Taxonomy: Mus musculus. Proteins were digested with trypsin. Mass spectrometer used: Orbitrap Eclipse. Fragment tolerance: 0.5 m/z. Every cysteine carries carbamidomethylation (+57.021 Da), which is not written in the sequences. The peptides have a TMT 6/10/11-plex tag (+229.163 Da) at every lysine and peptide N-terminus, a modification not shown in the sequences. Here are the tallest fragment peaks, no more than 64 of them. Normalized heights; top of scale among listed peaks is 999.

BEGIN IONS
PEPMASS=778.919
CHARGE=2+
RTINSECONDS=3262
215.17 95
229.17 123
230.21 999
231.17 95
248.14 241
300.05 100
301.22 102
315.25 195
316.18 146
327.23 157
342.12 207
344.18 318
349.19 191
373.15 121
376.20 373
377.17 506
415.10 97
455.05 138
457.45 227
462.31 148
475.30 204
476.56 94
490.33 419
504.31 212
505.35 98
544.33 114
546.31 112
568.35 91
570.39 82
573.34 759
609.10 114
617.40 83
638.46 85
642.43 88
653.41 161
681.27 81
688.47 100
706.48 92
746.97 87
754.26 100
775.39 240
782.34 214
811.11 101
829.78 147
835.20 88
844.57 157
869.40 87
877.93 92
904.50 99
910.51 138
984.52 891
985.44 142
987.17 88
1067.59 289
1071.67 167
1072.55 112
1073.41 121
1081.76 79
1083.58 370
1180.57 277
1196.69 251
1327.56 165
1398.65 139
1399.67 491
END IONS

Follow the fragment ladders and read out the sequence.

A neutral mass of 1555.823 Da follows from the precursor at m/z 778.919 with charge 2+.

y ions, from the C-terminus, starting at water plus a proton (19.018):
y ion 573.34: +554.32 = an open gap
y ion 688.47: +115.13 = D
y ion 775.39: +86.92 = S
y ion 904.50: +129.11 = E
y ion 1067.59: +163.09 = Y
y ion 1180.57: +112.98 = L/I
Last y ion to whole peptide (MH+): 376.26 = F with the terminal +229.16

The b ladder begins at 1.007 (a proton) and is read from the N-terminus:
b1 377.17: +376.16 = F with the terminal +229.16
b2 490.33: +113.16 = L/I
b3 653.41: +163.08 = Y
b4 782.34: +128.93 = E
b5 869.40: +87.06 = S
b6 984.52: +115.12 = D
b7 1083.58: +99.06 = V
b8 1196.69: +113.11 = L/I
Subtract the last b ion from the whole peptide (MH+, less water): 342.13 = a gap, perhaps R + W

What the steps support is FLYESDVL{342.13}; they leave the rest open. Read L as L or I.

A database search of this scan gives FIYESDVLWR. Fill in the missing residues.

WR weighs 342.180, for the gap of 342.13.
Total: 1555.824 Da calculated, 1555.823 Da from the precursor.

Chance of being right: 0.99
Assigned peaks:
984.52: b6
573.34: y4
377.17: b1
490.33: b2
1083.58: b7
344.18: y2-NH3
1067.59: y8
1180.57: y9
1196.69: b8
775.39: y6
782.34: b4
349.19: a1
653.41: b3
462.31: a2
985.44: b6 13C
688.47: y5
904.50: y7
869.40: b5